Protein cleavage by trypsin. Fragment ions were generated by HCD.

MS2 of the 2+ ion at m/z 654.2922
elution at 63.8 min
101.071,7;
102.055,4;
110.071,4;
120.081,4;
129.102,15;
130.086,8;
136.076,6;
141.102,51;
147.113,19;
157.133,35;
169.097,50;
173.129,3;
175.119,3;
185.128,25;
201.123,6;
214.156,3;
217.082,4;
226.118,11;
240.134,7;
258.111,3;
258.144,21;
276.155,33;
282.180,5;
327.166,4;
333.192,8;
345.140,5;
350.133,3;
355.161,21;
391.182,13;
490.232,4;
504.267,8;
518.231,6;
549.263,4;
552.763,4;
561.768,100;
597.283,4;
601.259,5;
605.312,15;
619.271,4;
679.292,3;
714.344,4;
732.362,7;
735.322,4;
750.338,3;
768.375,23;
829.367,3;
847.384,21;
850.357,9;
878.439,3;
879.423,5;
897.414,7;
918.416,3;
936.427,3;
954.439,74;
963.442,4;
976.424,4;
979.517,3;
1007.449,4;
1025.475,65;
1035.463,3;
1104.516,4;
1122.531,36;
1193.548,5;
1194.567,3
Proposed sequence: TDQLDGETDWK
ID confidence: 0.90
Runners-up: none in contention
Mods: none
Molecular formula: C55H82N14O23
Calculated monoisotopic mass: 1306.5677 Da
Intensity explained: 10%
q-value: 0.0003
Peak assignments: 147.113 (y1) | 333.192 (y2) | 549.263 (y4) | 850.357 (y7) | 963.442 (y8) | 217.082 (b2) | 345.140 (b3) | 129.102 (y1-18) | 130.086 (y1-17) | 101.071 (imm Q) | 102.055 (imm E)